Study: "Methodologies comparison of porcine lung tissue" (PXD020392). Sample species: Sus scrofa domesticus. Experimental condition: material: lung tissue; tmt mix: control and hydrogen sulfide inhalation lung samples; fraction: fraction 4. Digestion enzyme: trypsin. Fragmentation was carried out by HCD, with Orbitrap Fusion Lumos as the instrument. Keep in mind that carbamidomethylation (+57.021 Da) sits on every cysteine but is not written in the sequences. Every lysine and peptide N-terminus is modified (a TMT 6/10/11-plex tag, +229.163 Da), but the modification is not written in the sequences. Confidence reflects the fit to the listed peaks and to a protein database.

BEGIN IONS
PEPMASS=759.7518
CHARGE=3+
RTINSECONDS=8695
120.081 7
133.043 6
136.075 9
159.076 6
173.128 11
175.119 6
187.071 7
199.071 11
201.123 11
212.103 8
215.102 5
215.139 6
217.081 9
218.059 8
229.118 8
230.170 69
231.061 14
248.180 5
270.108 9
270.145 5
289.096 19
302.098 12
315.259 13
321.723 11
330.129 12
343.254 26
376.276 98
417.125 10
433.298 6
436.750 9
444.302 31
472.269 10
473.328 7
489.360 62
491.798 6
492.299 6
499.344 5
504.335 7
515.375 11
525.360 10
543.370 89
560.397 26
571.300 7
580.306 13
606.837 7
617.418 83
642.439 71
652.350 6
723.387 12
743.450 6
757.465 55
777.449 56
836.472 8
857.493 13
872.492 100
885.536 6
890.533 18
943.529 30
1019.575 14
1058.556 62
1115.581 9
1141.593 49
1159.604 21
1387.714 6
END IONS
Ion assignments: y(1) (376.276), y(2) (489.360), y(3) (560.397), y(4) (617.418), y(5) (777.449), y(6) (890.533), y(7) (1019.575), b(1) (343.254), b(2) (444.302), b(3) (543.370), b(4) (642.439), b(5) (757.465), b(6) (872.492), b(7) (943.529), b(8) (1058.556), b(9) (1159.604), b(11) (1387.714), b(3)-H2O (525.360), b(9)-H2O (1141.593), a(1) (315.259), a(3) (515.375), int. DA-CO (159.076), int. TV-CO (173.128), int. DA (187.071), int. DT-H2O (199.071), int. TV (201.123), int. VD (215.102), int. DT (217.081), int. CG (218.059), int. VE (229.118), int. DD (231.061), int. CGA (289.096), int. DDA (302.098), int. VDD (330.129), int. DDAD (417.125), immonium C(cam) (133.043), intact tag (230.170)
Candidate sequences: {"ITVVDDADTVELCGALK": "60%", "ITVVDDADTVEICGALK": "35%"}
I/L variants: identical fragment masses.
Precursor neutral mass: 2276.234 Da